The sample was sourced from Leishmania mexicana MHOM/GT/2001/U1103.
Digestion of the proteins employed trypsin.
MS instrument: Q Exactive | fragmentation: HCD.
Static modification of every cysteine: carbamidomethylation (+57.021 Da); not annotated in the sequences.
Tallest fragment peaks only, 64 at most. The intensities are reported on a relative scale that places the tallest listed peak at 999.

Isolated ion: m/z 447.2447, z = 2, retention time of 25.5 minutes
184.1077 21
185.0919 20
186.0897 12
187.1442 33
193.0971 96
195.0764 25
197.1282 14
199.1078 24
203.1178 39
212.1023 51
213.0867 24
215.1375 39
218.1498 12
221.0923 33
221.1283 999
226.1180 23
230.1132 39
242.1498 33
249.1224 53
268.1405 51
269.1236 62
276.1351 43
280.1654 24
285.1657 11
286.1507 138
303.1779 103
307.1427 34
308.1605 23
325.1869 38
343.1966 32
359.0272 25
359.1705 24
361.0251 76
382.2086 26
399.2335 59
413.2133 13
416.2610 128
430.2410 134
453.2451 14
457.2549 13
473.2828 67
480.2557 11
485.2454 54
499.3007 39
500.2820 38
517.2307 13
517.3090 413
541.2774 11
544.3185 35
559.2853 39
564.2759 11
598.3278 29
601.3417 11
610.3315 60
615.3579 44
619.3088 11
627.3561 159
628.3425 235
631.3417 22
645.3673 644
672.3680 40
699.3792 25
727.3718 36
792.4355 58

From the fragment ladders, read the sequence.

From precursor m/z 447.2447 and charge 2+, the neutral mass comes to 892.475 Da.

From a start of water plus a proton (19.018), the y ions read from the C-terminal end:
y2 303.1779: +284.1601 = a gap, perhaps Q + R
y3 416.2610: +113.0831 = L/I
y4 517.3090: +101.0480 = T
y5 645.3673: +128.0583 = Q
y6 792.4355: +147.0682 = F
Beyond the last y ion, up to the whole peptide (MH+): 101.05 = T

The steps fix TFQTL(284.1601 Da), where a mass stands for residues that they leave open. L = Leu or Ile.

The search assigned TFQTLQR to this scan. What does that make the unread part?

QR weighs 284.160, for the gap of 284.1601.
Peptide mass: 892.477 Da (calculated).

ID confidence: 99%
What each peak is: 187.1442 [int(TL-CO)]; 197.1282 [int(TL-H2O)]; 212.1023 [int(QT-H2O)]; 215.1375 [int(TL)]; 221.1283 [a(2)]; 230.1132 [int(QT)]; 242.1498 [int(LQ)]; 249.1224 [b(2)]; 276.1351 [int(FQ)]; 285.1657 [y(2)-H2O]; 286.1507 [y(2)-NH3]; 303.1779 [y(2)]; 325.1869 [int(QTL-H2O)]; 343.1966 [int(QTL)]; 359.1705 [b(3)-H2O]; 399.2335 [y(3)-NH3]; 416.2610 [y(3)]; 499.3007 [y(4)-H2O]; 500.2820 [y(4)-NH3]; 517.3090 [y(4)]; 627.3561 [y(5)-H2O]; 628.3425 [y(5)-NH3]; 645.3673 [y(5)]; 792.4355 [y(6)]